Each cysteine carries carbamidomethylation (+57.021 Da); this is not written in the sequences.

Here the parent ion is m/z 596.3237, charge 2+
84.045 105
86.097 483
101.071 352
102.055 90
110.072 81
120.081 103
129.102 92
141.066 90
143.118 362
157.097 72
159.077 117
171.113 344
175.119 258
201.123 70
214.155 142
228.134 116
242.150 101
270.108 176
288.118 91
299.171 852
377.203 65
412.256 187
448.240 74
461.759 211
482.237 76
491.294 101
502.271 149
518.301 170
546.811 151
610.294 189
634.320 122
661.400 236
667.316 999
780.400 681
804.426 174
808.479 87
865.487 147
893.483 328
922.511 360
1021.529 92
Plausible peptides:
1) AVQILGGAGYSR (fairly confident, 90%)
PTMs: none
Theoretical neutral mass: 1190.6408 Da
Precursor mass error: -6.6 ppm
Share of listed intensity explained: 66%
Cleavages seen: 7 of 11
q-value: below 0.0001
Species: Frankia alni
Observed mass: 1190.633 Da
Peak assignments: {"y1 +R": 175.119, "y4 +GYS": 482.237, "y6 +GA": 610.294, "y7 +G": 667.316, "y8 +L": 780.400, "y9 +I": 893.483, "b2 +AV": 171.113, "b3 +Q": 299.171, "b4 +I": 412.256, "y10-18^2+": 502.271, "a2": 143.118, "internal QI-28": 214.155, "internal VQ": 228.134, "internal QI": 242.150, "imm Q-17": 84.045, "imm L/I": 86.097, "imm Q": 101.071}

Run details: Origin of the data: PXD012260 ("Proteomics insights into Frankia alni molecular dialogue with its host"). Organism: Frankia alni ACN14a. The protein sample was treated with trypsin for digestion. Measurements were performed with Q Exactive as the instrument.